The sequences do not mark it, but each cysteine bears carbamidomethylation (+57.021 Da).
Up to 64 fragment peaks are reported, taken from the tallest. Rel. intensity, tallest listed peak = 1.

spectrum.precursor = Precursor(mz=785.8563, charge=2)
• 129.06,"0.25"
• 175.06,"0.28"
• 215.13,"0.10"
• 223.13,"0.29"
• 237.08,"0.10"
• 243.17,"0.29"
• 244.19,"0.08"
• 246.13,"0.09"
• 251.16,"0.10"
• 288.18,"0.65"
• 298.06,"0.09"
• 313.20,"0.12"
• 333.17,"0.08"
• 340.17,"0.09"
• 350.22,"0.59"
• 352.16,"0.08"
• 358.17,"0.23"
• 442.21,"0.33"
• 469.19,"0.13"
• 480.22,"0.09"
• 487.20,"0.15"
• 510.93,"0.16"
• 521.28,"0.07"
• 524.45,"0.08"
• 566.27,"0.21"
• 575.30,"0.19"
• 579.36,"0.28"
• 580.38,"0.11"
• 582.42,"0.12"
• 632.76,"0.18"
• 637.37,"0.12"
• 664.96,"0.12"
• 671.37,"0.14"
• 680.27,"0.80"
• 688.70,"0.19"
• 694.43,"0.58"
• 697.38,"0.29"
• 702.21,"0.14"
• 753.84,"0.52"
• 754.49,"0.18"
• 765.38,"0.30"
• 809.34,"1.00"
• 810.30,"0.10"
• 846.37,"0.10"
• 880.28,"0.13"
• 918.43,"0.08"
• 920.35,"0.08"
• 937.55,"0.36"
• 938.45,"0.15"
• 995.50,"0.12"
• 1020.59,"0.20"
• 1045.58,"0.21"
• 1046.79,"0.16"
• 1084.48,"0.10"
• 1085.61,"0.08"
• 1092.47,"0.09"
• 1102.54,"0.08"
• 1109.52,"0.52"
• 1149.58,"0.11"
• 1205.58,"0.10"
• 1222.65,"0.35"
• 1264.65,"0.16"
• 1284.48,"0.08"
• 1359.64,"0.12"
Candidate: IEDEM(+15.99)KDGGYELR
Est. probability: 0.99
Alternatives: none found
Chemical formula: C65H103N17O26S
Calculated monoisotopic mass: 1569.6981 Da
Precursor error: -0.0 ppm
Share of listed intensity explained: 34%
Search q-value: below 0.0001
Protein match: Heat shock protein hspX (hspX, I7FFV0)
Residues: 41-53
Taxon: Mycolicibacterium smegmatis
Neutral mass: 1569.698 Da
Residues the ladder does not order: I1-E2, G9-E11
Fragment assignments: 809.34 = y7 | 288.18 = y2 | 694.43 = y6 | 937.55 = y8 | 243.17 = b2 | 175.06 = y1 | 358.17 = b3 | 938.45 = y8 M+1 | 487.20 = b4 | 469.19 = b4-H2O | 664.96 = y11^2 | 637.37 = y5 | 810.30 = y7 M+1 | 1084.48 = y9 | 215.13 = a2 | 340.17 = b3-H2O | 1085.61 = y9 M+1

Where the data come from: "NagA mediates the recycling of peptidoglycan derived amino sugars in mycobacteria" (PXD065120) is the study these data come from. Sample: Mycolicibacterium smegmatis. Sample conditions: material: whole cells; medium: Middlebrook 7H9; time: mid-exponential phase (OD600 0.8); genotype: nagA deletion mutant. Cleaved with trypsin. MS instrument: Orbitrap Fusion. Fragment m/z values are accurate only to about 0.5.